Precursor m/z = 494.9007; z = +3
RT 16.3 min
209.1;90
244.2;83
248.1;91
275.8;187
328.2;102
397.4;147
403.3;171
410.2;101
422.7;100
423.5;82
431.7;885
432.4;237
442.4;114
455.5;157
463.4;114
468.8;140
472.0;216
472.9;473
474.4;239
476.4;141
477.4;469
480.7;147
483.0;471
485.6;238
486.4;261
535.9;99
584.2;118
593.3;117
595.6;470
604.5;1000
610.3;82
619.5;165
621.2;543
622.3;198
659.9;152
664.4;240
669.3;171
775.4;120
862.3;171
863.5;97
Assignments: y(11)++ (604.5), y(8)++ (431.7), b(5) (621.2), y(6) (664.4), b(5) isotope (622.3), b(2) (275.8), y(11)+++ (403.3), y(8) (862.3), b(11)++ (619.5), b(12)-H2O++ (659.9), b(10)++ (584.2), b(7)++ (410.2), y(10)++ (535.9), a(2) (248.1), b(11)-H2O++ (610.3)
Sequence: TC[Propionamide]HAHPTMSEAVK 75%
Neutral mass: 1481.680 Da

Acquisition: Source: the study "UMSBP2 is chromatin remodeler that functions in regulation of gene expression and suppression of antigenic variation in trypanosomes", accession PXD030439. Sample from Trypanosoma brucei. Cell lysate passed over TbUMSBP2 affinity column; high-salt eluates separated by SDS-PAGE, bands excised and trypsin-digested; peptides analysed by LC-MS/MS on LTQ Orbitrap. Experimental condition: material: cell lysate; treatment: affinity pull-down with TbUMSBP2 bait; extract: high-salt eluate, SDS-PAGE gel band, tryptic digest. Protease used: trypsin. Peptides were fragmented with CID and the spectra were recorded on LTQ Orbitrap. The fragment scans are low resolution (about ±0.5 m/z).